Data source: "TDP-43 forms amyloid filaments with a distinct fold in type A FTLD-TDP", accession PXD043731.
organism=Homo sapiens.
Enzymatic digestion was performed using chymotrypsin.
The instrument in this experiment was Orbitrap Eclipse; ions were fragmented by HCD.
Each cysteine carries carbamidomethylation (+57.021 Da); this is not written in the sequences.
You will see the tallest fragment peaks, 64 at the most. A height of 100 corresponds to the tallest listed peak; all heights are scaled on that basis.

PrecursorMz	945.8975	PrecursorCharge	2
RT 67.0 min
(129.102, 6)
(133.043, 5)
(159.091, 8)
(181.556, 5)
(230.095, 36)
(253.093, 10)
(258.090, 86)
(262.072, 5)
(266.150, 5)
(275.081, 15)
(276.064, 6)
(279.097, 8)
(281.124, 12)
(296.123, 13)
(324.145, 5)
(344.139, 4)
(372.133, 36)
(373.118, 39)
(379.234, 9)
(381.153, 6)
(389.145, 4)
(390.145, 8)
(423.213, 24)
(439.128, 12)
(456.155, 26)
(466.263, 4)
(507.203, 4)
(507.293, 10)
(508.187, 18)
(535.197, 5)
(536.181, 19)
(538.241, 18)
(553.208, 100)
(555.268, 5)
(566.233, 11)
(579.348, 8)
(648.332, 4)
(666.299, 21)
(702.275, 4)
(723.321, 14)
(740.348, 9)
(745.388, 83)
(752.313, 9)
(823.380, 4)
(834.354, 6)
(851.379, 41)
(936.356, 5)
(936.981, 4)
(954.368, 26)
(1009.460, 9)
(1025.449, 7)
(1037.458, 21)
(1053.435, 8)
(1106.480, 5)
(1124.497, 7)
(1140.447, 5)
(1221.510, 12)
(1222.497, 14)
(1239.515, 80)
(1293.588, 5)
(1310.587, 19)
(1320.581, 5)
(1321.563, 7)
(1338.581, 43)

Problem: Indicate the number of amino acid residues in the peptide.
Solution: Residue count: 15.

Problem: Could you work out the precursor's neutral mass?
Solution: 1889.780 Da, the result of (m/z minus 1.00728) times 2.

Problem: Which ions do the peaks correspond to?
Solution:
133.043	immonium C(cam)
159.091	immonium W
230.095	internal PC-CO
253.093	internal HD
258.090	internal PC
275.081	internal CN
279.097	y2-NH3
296.123	y2
324.145	internal WH
372.133	internal PCN
381.153	internal HDQ
389.145	internal WSD
423.213	b3
439.128	y3-NH3
456.155	y3
535.197	y4-H2O
536.181	y4-NH3
538.241	b4
553.208	y4
666.299	b5
723.321	b6
823.380	a7
834.354	b7-NH3
851.379	b7
1009.460	a8
1037.458	b8
1106.480	b9-H2O
1124.497	b9
1221.510	b10-H2O
1222.497	b10-NH3
1239.515	b10
1310.587	a11
1320.581	b11-H2O
1321.563	b11-NH3
1338.581	b11

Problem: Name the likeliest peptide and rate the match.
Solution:
* VWHDQGQWSDVPCNY (prob. 99%)